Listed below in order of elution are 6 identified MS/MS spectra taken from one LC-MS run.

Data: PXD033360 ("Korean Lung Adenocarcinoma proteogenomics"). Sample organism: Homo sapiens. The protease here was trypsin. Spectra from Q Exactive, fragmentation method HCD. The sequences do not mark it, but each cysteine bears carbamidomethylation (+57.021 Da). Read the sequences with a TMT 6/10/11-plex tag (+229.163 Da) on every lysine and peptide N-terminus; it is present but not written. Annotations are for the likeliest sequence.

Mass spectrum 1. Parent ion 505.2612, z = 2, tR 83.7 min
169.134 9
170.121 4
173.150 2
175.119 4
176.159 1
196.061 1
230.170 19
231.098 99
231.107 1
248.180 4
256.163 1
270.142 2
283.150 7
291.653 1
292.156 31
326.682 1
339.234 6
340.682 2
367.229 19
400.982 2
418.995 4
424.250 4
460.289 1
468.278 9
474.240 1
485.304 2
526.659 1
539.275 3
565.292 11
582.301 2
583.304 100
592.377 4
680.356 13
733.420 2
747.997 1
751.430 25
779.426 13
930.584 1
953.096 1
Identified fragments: y2 231.098, b1 367.229, b2 468.278, b3 583.304, b4 680.356, b4 2+ 340.682, b5 779.426, b3-H2O 565.292, a1 339.234, a5 751.430, tag ion 230.170
Rank 1: HTDPVPD
Confidence: fairly high
Elemental formula: C41[13C]4H69N10[15N]O15
Share of listed intensity explained: 76%
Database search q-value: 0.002
Precursor neutral mass: 1008.508 Da

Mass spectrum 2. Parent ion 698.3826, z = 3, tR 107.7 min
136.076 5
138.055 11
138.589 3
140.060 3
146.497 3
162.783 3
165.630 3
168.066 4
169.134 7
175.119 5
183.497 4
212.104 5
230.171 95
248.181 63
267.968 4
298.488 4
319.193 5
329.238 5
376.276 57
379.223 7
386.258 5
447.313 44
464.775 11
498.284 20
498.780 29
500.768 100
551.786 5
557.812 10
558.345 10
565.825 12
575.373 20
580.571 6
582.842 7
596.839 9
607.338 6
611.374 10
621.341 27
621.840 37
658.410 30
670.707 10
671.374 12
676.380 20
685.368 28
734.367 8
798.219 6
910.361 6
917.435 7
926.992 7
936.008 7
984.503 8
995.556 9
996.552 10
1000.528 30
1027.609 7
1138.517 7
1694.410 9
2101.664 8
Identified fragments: y1 376.276, y2 447.313, y3 575.373, b4 2+ 379.223, b6 1000.528, b6 2+ 500.768, b8 2+ 621.341, b9 2+ 685.368, y3-NH3 558.345, y4-CH4SO 658.410, y7-CH4SO 1027.609, b2-NH3 498.284, b3-NH3 611.374, prec-CH4SO 3+ 676.380, tag ion 230.171, b8 2+ M+1 621.840
Rank 1: ERLEQDLQQM[Oxidation]QAK isolated at M+2
Confidence: high
Elemental formula: C82[13C]8H153N23[15N]2O29S
Share of listed intensity explained: 61%
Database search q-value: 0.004
Precursor neutral mass: 2092.126 Da (M+2 peak)

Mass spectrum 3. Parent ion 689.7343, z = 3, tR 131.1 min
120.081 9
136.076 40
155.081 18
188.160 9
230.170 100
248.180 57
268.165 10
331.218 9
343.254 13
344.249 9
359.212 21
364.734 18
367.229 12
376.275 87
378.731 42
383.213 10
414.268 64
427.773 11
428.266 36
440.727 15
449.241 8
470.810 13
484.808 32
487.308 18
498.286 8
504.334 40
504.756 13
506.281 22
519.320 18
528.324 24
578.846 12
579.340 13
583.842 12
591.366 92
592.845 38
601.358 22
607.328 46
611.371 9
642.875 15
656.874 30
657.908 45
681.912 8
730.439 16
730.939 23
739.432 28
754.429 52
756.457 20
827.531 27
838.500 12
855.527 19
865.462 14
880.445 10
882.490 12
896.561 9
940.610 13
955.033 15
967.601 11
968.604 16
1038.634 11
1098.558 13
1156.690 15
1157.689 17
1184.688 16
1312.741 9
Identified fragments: y1 376.275, y2 504.334, y3 591.366, y4 754.429, y5 882.490, y7 1098.558, b4 756.457, b4 2+ 378.731, b5 855.527, b5 2+ 428.266, b6 968.604, b6 2+ 484.808, b7 2+ 528.324, b8 1184.688, b8 2+ 592.845, b9 1312.741, b9 2+ 656.874, y2-NH3 487.308, y5-NH3 865.462, b2-NH3 498.286, b3-NH3 611.371, b4-NH3 739.432, b5-NH3 838.500, b7-H2O 2+ 519.320, b8-H2O 2+ 583.842, a5 827.531, a6 940.610, a8 1156.690, imm. Y 136.076, tag ion 230.170, a8 M+1 1157.689
Rank 1: RELQVLSEQYSQK isolated at M+1
Confidence: fairly high
Elemental formula: C85[13C]8H154N22[15N]2O28
Share of listed intensity explained: 60%
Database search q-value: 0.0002
Precursor neutral mass: 2066.181 Da (M+1 peak)

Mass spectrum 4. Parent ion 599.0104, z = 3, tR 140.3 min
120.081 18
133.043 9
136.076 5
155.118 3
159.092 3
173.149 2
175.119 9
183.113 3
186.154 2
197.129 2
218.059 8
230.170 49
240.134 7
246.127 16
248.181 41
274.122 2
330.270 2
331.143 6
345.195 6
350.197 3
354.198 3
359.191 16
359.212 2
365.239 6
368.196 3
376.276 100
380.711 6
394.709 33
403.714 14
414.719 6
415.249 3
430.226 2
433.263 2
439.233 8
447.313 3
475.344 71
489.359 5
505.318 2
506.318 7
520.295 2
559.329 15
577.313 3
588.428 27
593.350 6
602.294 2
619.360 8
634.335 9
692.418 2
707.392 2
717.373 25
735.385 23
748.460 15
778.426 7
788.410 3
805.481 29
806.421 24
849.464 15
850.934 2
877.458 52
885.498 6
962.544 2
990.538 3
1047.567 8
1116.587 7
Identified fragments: y1 376.276, y2 475.344, y3 588.428, y4 748.460, y5 805.481, b4 634.335, b5 735.385, b6 806.421, b7 877.458, b8 990.538, b9 1047.567, b5-H2O 717.373, b6-H2O 788.410, a6 778.426, a8 962.544, internal-GC 218.059, internal-CL-CO 246.127, internal-CL 274.122, imm. C(cam) 133.043, tag ion 230.170
Rank 1: TSESTAALGCLVK
Confidence: fairly high
Elemental formula: C71[13C]8H137N17[15N]2O25S
Share of listed intensity explained: 61%
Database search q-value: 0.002
Precursor neutral mass: 1794.009 Da

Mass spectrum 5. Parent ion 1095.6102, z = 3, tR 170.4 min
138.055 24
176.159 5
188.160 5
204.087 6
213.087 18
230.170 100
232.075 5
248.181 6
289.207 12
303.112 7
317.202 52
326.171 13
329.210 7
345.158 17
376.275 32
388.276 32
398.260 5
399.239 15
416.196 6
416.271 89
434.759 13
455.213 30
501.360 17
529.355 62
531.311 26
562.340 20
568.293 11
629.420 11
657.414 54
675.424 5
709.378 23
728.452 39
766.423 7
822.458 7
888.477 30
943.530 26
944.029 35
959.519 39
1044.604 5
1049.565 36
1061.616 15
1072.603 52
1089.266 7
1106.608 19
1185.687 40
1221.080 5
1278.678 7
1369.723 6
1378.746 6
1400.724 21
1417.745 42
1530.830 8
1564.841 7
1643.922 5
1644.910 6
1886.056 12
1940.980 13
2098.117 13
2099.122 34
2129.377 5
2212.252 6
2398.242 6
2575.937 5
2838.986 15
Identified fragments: y1 376.275, y3 562.340, y4 675.424, y7 1061.616, y7 2+ 531.311, y11 1417.745, y11 2+ 709.378, y12 1530.830, y13 1643.922, y13 2+ 822.458, y15 1886.056, y15 2+ 943.530, y17 2098.117, y17 2+ 1049.565, b1 317.202, b2 416.271, b3 529.355, b4 657.414, b5 728.452, b6 888.477, b7 959.519, b8 1072.603, b9 1185.687, y4-H2O 2+ 329.210, y11-NH3 1400.724, b2-H2O 398.260, a1 289.207, a2 388.276, a3 501.360, a4 629.420, a8 1044.604, prec-NH3 3+ 1089.266, internal-PD 213.087, internal-AC 232.075, internal-ACA 303.112, internal-LPD 326.171, internal-CAL 345.158, internal-ACAL 416.196, internal-PDLE 455.213, tag ion 230.170, y15 2+ M+1 944.029, y17 M+1 2099.122
Rank 1: SVIQACALLPDLEILPSGDRTEIGEK isolated at M+2
Confidence: high
Elemental formula: C138[13C]8H246N34[15N]2O46S
Share of listed intensity explained: 85%
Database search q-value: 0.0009
Precursor neutral mass: 3283.809 Da (M+2 peak)

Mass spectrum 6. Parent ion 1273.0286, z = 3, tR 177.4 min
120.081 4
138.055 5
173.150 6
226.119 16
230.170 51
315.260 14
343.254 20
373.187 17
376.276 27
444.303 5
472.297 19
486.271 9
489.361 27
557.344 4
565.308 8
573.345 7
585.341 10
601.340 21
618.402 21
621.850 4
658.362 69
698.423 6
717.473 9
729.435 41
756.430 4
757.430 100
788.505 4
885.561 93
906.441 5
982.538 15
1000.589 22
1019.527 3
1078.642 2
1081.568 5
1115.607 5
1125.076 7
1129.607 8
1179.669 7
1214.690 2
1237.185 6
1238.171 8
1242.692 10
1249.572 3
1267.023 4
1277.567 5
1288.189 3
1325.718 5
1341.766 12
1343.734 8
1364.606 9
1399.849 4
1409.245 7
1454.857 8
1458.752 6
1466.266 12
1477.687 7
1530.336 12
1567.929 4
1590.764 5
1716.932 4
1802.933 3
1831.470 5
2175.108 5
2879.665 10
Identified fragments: y1 376.276, y2 489.361, y3 618.402, y4 717.473, y5 788.505, y6 885.561, y7 1000.589, y8 1115.607, y9 1214.690, y10 1343.734, y11 1458.752, y16 2+ 1081.568, y17 2+ 1125.076, y19 2+ 1238.171, y24 2+ 1530.336, b1 343.254, b2 472.297, b3 601.340, b4 658.362, b5 757.430, b7 982.538, b8 1129.607, b9 1242.692, b10 1341.766, b11 1454.857, b12 1567.929, b16 2+ 1078.642, b18 2+ 1179.669, b19 2+ 1237.185, b23 2+ 1466.266, y10-H2O 1325.718, a1 315.260, a2 444.303, a3 573.345, a5 729.435, prec-NH3 3+ 1267.023, internal-PQ 226.119, internal-PQF 373.187, internal-PQFL 486.271, internal-PQFLV 585.341, internal-PQFLVL 698.423, imm. F 120.081, tag ion 230.170
Rank 1: IEEGVPQFLVLISSGKSDDEVDDPAVELK isolated at M+1
Confidence: high
Elemental formula: C162[13C]12H282N35[15N]3O56
Share of listed intensity explained: 87%
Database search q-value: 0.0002
Precursor neutral mass: 3816.064 Da (M+1 peak)